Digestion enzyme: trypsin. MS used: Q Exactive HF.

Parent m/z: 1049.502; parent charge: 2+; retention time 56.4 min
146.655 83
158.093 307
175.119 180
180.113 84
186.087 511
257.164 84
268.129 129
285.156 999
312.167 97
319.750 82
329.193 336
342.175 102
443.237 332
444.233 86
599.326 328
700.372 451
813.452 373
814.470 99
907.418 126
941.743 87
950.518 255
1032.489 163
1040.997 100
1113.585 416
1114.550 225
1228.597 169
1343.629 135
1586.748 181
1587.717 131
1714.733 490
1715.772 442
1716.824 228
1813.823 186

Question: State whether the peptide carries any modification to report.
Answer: The answer is no.

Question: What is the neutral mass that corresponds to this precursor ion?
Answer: First m/z − 1.00728, then × 2: 2096.989 Da.

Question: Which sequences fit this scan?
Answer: NAVVGANEDDYHLTGVNPGR
Conf.: 0.99

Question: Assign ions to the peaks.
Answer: 158.093 (a2+), 175.119 (y1+), 186.087 (b2+), 257.164 (a3+), 268.129 (b3-NH3+), 285.156 (b3+), 312.167 (y3-NH3+), 329.193 (y3+), 342.175 (VGAN internal), 443.237 (y4+), 599.326 (y6+), 700.372 (y7+), 813.452 (y8+), 907.418 (y17++), 950.518 (y9+), 1040.997 (precursor-NH3++), 1113.585 (y10+), 1228.597 (y11+), 1343.629 (y12+), 1586.748 (y14+), 1813.823 (y17+)

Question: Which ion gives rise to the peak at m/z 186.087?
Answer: The peak at m/z 186.087 comes from b2+, that is, the first 2 residues (NA), charge 1+.